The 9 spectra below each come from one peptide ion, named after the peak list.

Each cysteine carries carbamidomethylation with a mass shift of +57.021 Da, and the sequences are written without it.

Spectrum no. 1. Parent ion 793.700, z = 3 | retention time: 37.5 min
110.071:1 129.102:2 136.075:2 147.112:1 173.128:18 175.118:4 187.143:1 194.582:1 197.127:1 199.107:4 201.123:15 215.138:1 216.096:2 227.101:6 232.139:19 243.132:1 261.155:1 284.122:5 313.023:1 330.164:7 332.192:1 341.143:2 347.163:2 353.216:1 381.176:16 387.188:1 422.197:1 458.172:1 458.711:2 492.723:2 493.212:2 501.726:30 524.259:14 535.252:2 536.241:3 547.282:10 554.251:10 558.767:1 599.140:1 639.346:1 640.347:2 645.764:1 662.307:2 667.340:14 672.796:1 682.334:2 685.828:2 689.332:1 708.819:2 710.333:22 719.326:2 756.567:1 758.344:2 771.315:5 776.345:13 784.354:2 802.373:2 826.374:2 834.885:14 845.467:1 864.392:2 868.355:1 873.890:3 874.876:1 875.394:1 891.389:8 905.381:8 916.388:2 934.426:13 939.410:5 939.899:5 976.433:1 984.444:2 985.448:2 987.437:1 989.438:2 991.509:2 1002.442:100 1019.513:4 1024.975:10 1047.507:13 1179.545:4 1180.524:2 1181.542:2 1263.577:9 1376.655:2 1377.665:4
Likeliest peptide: SLEPPGEPGPSTNIPENDTVDGR as its M+1 isotope
Posterior probability: 0.85
Other candidates: none of these (0.15)
Annotated peaks:
mz,ion
173.128,a2
175.118,y1
199.107,int EP-28
201.123,b2
215.138,int LE-28
216.096,int TN
227.101,int EP
232.139,y2
243.132,int LE
284.122,int PGE
330.164,b3
341.143,int PEN
347.163,y3
381.176,int EPPG
492.723,y9-18^2
493.212,y9-17^2
501.726,y9^2
535.252,int PPGEPG
547.282,y5
554.251,int PGPSTN
662.307,y6
682.334,a7
710.333,b7
758.344,y7-18
776.345,y7
826.374,y16-17^2
834.885,y16^2
905.381,y8
1002.442,y9
1024.975,y20^2
1263.577,b13
1376.655,b14
1377.665,b14 M+1

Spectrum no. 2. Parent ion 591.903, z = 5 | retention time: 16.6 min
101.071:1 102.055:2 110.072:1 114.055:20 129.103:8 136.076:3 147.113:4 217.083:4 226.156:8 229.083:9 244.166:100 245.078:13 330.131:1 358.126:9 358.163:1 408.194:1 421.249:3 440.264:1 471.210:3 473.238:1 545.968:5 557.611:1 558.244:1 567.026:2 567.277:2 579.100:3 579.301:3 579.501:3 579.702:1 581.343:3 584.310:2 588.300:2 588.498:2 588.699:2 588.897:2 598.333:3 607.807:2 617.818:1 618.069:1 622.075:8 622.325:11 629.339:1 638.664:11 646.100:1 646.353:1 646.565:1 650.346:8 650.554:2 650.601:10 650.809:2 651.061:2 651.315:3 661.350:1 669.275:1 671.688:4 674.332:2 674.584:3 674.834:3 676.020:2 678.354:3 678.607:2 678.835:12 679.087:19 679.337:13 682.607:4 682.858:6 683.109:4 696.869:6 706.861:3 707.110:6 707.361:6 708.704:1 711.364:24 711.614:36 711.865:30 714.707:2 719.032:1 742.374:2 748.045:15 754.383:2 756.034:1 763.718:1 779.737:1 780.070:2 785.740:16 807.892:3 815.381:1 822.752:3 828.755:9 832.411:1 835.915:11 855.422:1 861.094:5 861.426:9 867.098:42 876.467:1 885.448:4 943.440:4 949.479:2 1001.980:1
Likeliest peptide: [Acetyl]-ADELSEKQVYDAHTKEIDLVNRDPK
Posterior probability: 0.99
Other candidates: nothing close
Annotated peaks:
mz,ion
101.071,imm. Q
102.055,imm. E
110.072,imm. H
114.055,b1
129.103,y1-18
136.076,imm. Y
147.113,y1
226.156,y2-18
229.083,b2
244.166,y2
330.131,a3
358.126,b3
358.163,int DEL
408.194,b7^2
421.249,y7^2
471.210,b4
473.238,int SEKQ
545.968,y14^3
558.244,b5
584.310,y15^3
588.300,parent-18^5
588.498,parent-17^5
588.699,parent-17^5 M+1
588.897,parent-17^5 M+2
629.339,y5
638.664,y16^3
669.275,b6-18
671.688,y17^3
815.381,b7
943.440,b8

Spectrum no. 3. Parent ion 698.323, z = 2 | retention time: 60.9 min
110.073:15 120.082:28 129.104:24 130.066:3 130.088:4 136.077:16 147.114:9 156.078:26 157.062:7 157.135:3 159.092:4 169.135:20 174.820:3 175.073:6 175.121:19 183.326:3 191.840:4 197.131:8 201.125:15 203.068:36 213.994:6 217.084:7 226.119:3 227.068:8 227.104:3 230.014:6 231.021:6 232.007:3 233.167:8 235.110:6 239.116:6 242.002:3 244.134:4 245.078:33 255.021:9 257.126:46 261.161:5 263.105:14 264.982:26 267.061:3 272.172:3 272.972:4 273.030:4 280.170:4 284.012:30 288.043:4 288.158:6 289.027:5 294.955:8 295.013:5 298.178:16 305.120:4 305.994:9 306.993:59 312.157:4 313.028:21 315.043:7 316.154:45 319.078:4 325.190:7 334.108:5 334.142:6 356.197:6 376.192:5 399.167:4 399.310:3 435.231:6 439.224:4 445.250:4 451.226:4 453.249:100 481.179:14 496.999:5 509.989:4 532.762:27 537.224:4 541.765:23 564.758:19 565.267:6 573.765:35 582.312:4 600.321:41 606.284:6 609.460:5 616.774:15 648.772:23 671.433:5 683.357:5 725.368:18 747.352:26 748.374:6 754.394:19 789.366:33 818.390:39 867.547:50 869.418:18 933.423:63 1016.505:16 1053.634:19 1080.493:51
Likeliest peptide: SDIFDAM[Oxidation]FPVTH
Posterior probability: 0.99
Other candidates: nothing close
Annotated peaks:
mz,ion
110.073,imm. H
120.082,imm. F
156.078,y1
175.073,a2
203.068,b2
239.116,y2-18
257.126,y2
280.170,int PVT-18
288.158,a3
298.178,int PVT
316.154,b3
334.108,int DAM[Oxidation]
334.142,int FDA
356.197,y3
376.192,int DIF
435.231,y4-18
445.250,int FPVT
453.249,y4
481.179,int FDAM[Oxidation]
582.312,y5-18
600.321,y5
683.357,y6-64
747.352,y6
754.394,y7-64
818.390,y7
869.418,y8-64
933.423,y8
1080.493,y9

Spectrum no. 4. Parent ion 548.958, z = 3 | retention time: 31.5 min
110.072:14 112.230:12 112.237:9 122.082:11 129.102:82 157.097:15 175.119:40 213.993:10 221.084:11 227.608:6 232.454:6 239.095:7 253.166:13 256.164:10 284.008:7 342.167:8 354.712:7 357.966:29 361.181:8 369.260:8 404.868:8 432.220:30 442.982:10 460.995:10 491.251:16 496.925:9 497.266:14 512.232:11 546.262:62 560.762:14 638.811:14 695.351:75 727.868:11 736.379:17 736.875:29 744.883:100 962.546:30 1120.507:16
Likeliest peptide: GVVLRPPENHNAGER
Posterior probability: 0.99
Other candidates: nothing close
Annotated peaks:
mz,ion
110.072,imm. H
129.102,a2
157.097,b2
175.119,y1
256.164,b3
342.167,y6^2
361.181,y3
369.260,int VLR
432.220,y4
496.925,y13^3
512.232,y9^2
546.262,y5
560.762,y10^2
638.811,y11^2
695.351,y12^2
736.379,y13-17^2
736.875,y13-17^2 M+1
744.883,y13^2
962.546,b9
1120.507,y10

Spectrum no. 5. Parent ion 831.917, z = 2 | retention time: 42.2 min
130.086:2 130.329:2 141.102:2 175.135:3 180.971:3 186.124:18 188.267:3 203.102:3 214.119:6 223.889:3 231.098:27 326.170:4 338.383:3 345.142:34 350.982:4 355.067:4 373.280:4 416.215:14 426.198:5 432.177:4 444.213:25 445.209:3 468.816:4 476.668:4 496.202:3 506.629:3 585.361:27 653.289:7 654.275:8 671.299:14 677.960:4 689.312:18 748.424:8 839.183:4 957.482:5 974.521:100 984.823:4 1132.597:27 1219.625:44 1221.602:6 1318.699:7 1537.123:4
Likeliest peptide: TENVSGTPEYPDLLK
Posterior probability: 0.99
Other candidates: nothing close
Annotated peaks:
mz,ion
130.086,y1-17
186.124,int NV-28
203.102,a2
214.119,int NV
231.098,b2
326.170,int PDL
345.142,b3
373.280,y3
416.215,a4
426.198,b4-18
444.213,b4
585.361,y5
671.299,b7-18
689.312,b7
748.424,y6
957.482,y8-17
974.521,y8
1132.597,y10
1219.625,y11
1318.699,y12

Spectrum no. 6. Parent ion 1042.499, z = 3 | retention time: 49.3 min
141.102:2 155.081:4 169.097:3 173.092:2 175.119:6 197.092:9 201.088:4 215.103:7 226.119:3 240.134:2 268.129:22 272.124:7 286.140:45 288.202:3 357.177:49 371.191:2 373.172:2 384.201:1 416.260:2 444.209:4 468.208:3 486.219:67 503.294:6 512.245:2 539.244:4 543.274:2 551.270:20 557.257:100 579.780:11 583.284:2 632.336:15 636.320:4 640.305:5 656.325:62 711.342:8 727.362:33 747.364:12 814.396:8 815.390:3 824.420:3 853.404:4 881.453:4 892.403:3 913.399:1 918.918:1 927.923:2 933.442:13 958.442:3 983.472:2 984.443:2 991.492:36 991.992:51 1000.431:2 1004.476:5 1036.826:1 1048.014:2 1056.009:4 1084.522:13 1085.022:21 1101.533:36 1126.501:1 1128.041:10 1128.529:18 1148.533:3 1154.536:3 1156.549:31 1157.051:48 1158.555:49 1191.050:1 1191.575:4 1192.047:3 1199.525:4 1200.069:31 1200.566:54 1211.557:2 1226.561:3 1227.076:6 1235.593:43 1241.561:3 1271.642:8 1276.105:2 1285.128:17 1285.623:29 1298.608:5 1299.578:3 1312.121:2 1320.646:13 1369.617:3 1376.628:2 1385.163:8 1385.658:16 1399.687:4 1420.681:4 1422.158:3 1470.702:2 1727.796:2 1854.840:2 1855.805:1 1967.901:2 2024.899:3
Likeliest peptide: [Acetyl]-ATAAEAVASGSGEPREEAGALGPAWDESQLR
Posterior probability: 0.99
Other candidates: nothing close
Annotated peaks:
mz,ion
141.102,int PA-28
155.081,int GP
169.097,int PA
173.092,int TA
175.119,y1
197.092,b2-18
201.088,int AE
215.103,b2
226.119,int GPA
268.129,b3-18
272.124,int AAE
286.140,b3
288.202,y2
357.177,b4
371.191,int AEAV
373.172,int TAAE
416.260,y3
468.208,b5-18
486.219,b5
503.294,y4
512.245,int EPRE
539.244,b6-18
551.270,y9^2
557.257,b6
579.780,y10^2
583.284,int PREEA
632.336,y5
636.320,y11^2
640.305,int PREEAG
656.325,b7
727.362,b8
747.364,y6
814.396,b9
853.404,b10-18
892.403,b19^2
918.918,b20-18^2
927.923,b20^2
933.442,y7
958.442,b11
991.492,y18^2
991.992,y18^2 M+1
1004.476,y8
1036.826,parent-17^3
1056.009,y19^2
1084.522,y20^2
1085.022,y20^2 M+1
1101.533,y9
1126.501,b13-18
1128.041,y21^2
1156.549,y22^2
1157.051,y22^2 M+1
1158.555,y10
1191.050,y23-18^2
1200.069,y23^2
1200.566,y23^2 M+1
1226.561,y24-18^2
1227.076,y24-17^2
1235.593,y24^2
1241.561,b14
1271.642,y11
1276.105,y25-18^2
1285.128,y25^2
1285.623,y25^2 M+1
1320.646,y26^2
1376.628,y27-17^2
1385.163,y27^2
1385.658,y27^2 M+1
1399.687,y13
1420.681,y28^2
1854.840,b20

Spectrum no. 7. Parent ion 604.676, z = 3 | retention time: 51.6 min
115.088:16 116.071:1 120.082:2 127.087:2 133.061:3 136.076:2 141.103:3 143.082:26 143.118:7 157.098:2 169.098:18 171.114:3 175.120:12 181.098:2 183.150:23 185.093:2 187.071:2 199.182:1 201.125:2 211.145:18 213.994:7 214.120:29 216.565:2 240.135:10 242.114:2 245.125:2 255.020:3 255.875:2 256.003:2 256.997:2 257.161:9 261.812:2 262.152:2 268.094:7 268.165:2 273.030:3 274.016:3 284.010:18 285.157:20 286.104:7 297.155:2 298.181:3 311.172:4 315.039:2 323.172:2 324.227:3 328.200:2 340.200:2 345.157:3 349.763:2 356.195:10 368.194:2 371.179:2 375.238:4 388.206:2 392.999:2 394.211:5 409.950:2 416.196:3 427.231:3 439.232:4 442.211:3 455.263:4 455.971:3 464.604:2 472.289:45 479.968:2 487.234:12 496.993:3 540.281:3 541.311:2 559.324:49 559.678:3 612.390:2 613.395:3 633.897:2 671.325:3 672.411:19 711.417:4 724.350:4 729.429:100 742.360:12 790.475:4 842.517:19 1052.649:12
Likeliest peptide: AAAAAMATTPLLGLSPLSR
Posterior probability: 0.99
Other candidates: nothing close
Annotated peaks:
mz,ion
115.088,a2
143.082,b2
143.118,int LG-28
157.098,int SP-28
171.114,int LG
175.120,y1
183.150,int PL-28
185.093,int SP
201.125,int LS
211.145,int PL
214.120,b3
245.125,y2-17
257.161,a4
262.152,y2
285.157,b4
324.227,int PLL
328.200,a5
356.195,b5
375.238,y3
455.263,y4-17
472.289,y4
487.234,b6
541.311,y5-18
559.324,y5
672.411,y6
711.417,y7-18
729.429,y7
742.360,b9-18
842.517,y8
1052.649,y10

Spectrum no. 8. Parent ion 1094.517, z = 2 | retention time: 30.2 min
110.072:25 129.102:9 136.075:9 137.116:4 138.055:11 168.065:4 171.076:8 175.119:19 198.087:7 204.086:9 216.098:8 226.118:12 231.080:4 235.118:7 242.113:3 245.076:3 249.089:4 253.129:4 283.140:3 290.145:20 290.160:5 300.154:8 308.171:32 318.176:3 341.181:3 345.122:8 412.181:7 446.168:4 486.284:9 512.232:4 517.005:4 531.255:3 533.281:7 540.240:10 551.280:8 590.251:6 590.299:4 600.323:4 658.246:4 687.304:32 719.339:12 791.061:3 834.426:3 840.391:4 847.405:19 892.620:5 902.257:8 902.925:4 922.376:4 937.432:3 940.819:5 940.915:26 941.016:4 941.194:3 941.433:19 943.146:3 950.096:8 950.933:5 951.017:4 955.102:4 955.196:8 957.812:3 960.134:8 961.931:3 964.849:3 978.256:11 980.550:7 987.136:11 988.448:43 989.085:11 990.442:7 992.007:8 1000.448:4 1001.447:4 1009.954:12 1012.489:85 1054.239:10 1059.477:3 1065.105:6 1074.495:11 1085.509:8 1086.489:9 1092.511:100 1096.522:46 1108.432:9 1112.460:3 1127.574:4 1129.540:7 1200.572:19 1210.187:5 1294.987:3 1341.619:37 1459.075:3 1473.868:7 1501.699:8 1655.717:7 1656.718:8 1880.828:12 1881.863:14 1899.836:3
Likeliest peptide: IGHPQGEQPGQAPGFPGGADDR
Posterior probability: 0.99
Other candidates: nothing close
Annotated peaks:
mz,ion
110.072,imm. H
175.119,y1
226.118,int APG
283.140,int PQG
290.145,y2
290.160,b3-18
308.171,b3
412.181,int PQGE
533.281,b5
540.240,int PQGEQ
590.251,y6
590.299,b6
687.304,y7
719.339,b7
847.405,b8
940.915,y19^2
941.433,b20-17^2
988.448,y10
1000.448,y20-18^2
1059.477,y11
1085.509,parent-18^2
1129.540,b11
1200.572,b12
1341.619,y14
1501.699,b15
1655.717,y17
1656.718,y17 M+1
1880.828,y19
1881.863,b20-17

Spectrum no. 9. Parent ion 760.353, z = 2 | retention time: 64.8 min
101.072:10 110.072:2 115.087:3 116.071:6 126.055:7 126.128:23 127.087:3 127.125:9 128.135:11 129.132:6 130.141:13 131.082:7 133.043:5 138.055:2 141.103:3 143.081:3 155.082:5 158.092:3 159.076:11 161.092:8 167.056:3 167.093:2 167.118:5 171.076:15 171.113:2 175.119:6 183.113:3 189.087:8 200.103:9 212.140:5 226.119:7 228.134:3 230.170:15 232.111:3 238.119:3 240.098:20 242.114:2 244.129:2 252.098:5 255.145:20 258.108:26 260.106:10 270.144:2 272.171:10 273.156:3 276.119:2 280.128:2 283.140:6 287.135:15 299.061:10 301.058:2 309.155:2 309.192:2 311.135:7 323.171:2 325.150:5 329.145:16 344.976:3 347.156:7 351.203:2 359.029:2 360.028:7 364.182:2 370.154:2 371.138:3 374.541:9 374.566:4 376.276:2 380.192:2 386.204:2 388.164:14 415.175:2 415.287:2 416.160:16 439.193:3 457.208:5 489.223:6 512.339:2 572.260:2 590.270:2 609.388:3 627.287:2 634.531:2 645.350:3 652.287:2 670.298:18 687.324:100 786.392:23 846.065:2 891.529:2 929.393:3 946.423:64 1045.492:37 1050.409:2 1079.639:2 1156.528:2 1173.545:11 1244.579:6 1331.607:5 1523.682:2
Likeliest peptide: STSAQVCVPTGCPR
Posterior probability: 0.99
Other candidates: nothing close
Annotated peaks:
mz,ion
101.072,imm. Q
131.082,int SA-28
133.043,imm. C(cam)
158.092,y1-17
159.076,int SA
161.092,a2
171.076,b2-18
175.119,y1
189.087,b2
200.103,int AQ
228.134,int QV
232.111,int VC-28
255.145,y2-17
258.108,b3-18
260.106,int VC
272.171,y2
276.119,b3
287.135,int SAQ
329.145,b4-18
347.156,b4
386.204,int SAQV
388.164,int QVC
415.175,y3-17
416.160,int PTGC
457.208,b5-18
489.223,y4
572.260,y5-18
590.270,y5
670.298,y6-17
687.324,y6
786.392,y7
929.393,y8-17
946.423,y8
1045.492,y9
1156.528,y10-17
1173.545,y10
1244.579,y11
1331.607,y12

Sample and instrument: Species sampled: Homo sapiens. Note that fragmentation was by HCD.